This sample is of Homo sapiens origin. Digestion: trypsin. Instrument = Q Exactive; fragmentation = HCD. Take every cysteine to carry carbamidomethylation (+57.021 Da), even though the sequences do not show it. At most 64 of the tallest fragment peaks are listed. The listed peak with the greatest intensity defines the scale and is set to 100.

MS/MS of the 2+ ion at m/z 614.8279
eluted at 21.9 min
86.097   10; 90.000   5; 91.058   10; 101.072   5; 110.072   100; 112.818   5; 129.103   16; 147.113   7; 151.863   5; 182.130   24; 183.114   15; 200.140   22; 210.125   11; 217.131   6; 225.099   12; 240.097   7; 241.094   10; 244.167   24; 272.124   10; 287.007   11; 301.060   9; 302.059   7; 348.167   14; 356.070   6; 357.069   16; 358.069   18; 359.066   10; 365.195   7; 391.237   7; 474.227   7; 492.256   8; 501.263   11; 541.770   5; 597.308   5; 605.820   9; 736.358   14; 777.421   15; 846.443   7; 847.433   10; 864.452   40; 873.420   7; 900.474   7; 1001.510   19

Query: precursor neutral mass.
By the relation M = (m/z − 1.00728) × 2, M is 1227.641 Da.

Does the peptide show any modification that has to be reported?
No, none.

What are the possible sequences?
{"QVHSTERPFK": "very high"}

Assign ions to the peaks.
101.072 is a1, 110.072 is imm(H), 129.103 is y1-H2O, 147.113 is y1, 200.140 is a2, 210.125 is b2-H2O, 225.099 is internal-HS, 348.167 is b3-NH3, 365.195 is b3, 391.237 is y3, 474.227 is internal-STER, 492.256 is y8-H2O 2+, 501.263 is y8 2+, 541.770 is b9 2+, 605.820 is precursor-H2O 2+, 777.421 is y6, 846.443 is y7-H2O, 847.433 is y7-NH3, 864.452 is y7, 1001.510 is y8

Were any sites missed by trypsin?
None were missed.

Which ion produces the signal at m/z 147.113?
The peak at m/z 147.113 comes from y1, that is, the last residue (K), charge 1+.

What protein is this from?
Myc-associated zinc finger protein (MAZ, P56270), residues 358 to 367.

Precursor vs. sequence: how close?
A theoretical m/z of 614.8253 puts the error at +4.3 ppm.